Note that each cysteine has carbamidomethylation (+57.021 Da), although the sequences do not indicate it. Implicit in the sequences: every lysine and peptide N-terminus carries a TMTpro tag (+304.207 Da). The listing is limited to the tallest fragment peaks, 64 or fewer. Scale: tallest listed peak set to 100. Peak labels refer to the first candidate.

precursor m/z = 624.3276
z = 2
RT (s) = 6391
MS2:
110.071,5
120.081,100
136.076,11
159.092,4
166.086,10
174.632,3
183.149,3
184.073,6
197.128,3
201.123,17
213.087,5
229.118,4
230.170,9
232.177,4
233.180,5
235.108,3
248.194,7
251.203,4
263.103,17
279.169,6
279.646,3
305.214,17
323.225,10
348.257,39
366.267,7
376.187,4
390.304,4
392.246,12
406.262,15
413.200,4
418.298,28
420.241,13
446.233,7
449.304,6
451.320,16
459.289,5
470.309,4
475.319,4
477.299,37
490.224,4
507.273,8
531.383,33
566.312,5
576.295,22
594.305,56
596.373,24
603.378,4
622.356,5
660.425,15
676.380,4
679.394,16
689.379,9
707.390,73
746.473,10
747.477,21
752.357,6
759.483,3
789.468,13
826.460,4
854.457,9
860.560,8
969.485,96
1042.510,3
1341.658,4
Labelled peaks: {"166.09": "y1 +F", "279.17": "y2 +I", "420.24": "b1 +D", "507.27": "b2 +S", "594.31": "b3 +S", "707.39": "b4 +L", "854.46": "b5 +F", "969.49": "b6 +D", "376.19": "y3-H2O", "576.30": "b3-H2O", "689.38": "b4-H2O", "392.25": "a1", "566.31": "a3", "679.39": "a4", "826.46": "a5", "201.12": "int(SL)", "229.12": "int(DI)", "235.11": "int(FD-CO)", "263.10": "int(FD)", "120.08": "imm F", "305.21": "whole tag"}
Top candidate: DSSLFDIF (confident, 99%)
PTMs: only the fixed ones
Formula: C52[13C]7H87N9[15N]2O18
Mass error: +0.0 ppm
Backbone bonds with an ion: 7 of 7
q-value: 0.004
Protein's organism: Rattus norvegicus
Measured neutral mass: 1246.641 Da
Peptide ends: one end was not made by the enzyme

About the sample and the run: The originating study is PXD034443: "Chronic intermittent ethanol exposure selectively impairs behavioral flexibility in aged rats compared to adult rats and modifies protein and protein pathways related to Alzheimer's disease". Taxonomy: Rattus norvegicus. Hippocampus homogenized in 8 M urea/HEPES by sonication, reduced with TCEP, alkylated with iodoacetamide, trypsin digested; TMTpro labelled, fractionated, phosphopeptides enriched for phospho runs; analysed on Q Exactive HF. Conditions of this sample: material: hippocampus; time: aged (70 weeks old at start); tmt mix: ethanol gavage and water gavage rats; fraction: 2. Proteins were proteolysed with trypsin. MS used: Q Exactive HF.